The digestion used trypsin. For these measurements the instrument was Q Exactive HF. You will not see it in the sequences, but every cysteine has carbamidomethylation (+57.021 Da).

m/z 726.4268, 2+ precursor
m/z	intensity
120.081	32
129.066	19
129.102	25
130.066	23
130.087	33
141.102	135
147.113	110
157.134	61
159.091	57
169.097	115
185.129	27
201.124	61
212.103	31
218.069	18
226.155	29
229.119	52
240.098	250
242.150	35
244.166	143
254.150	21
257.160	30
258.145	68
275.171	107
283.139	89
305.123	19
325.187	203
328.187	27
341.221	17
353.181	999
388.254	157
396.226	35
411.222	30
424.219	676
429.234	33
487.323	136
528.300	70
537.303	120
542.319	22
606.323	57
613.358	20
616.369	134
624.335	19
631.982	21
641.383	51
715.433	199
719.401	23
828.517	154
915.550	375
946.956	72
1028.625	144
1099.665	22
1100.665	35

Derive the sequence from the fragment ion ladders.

The precursor m/z of 726.4268 at charge 2+ translates to a neutral mass of 1450.839 Da.

y series (read from the C-terminus; start 19.018, water plus a proton):
y1 147.113: +128.095 = K
y2 275.171: +128.058 = Q
y3 388.254: +113.083 = L/I
y4 487.323: +99.069 = V
y5 616.369: +129.046 = E
y6 715.433: +99.064 = V
y7 828.517: +113.084 = L/I
y8 915.550: +87.033 = S
y9 1028.625: +113.075 = L/I
y10 1099.665: +71.040 = A
Step from the final y ion to the whole peptide (MH+): 352.18 = a gap (residues unknown)

Start at 1.007 (a proton) and follow the b series from the N-terminus:
b 240.098: +239.091 = a gap (residues unknown)
b 353.181: +113.083 = L/I
b 424.219: +71.038 = A
b 537.303: +113.084 = L/I
b 624.335: +87.032 = S

Reading, N- to C-terminus: (239.091 Da)LALSLVEVLQK (unresolved stretches are given as masses). Leu and Ile weigh the same, so both are written L.

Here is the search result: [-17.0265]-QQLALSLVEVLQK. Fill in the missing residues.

[-17.0265]-QQ weighs 239.091, for the gap of 239.091.
Peptide mass: 1450.840 Da (calculated).

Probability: 99%
Marked peaks: 147.113 y(1) +K, 275.171 y(2) +Q, 388.254 y(3) +L, 487.323 y(4) +V, 616.369 y(5) +E, 715.433 y(6) +V, 828.517 y(7) +L, 915.550 y(8) +S, 1028.625 y(9) +L, 1099.665 y(10) +A, 240.098 b(2) +[-17.0265]-QQ, 353.181 b(3) +L, 424.219 b(4) +A, 537.303 b(5) +L, 624.335 b(6) +S, 129.102 y(1)-H2O, 130.087 y(1)-NH3, 257.160 y(2)-H2O, 258.145 y(2)-NH3, 606.323 b(6)-H2O, 719.401 b(7)-H2O, 212.103 a(2), 325.187 a(3), 396.226 a(4), 157.134 internal-LA-CO, 185.129 internal-LA, 201.124 internal-LS, 229.119 internal-VE, 242.150 internal-QL, 328.187 internal-VEV, 429.234 internal-SLVE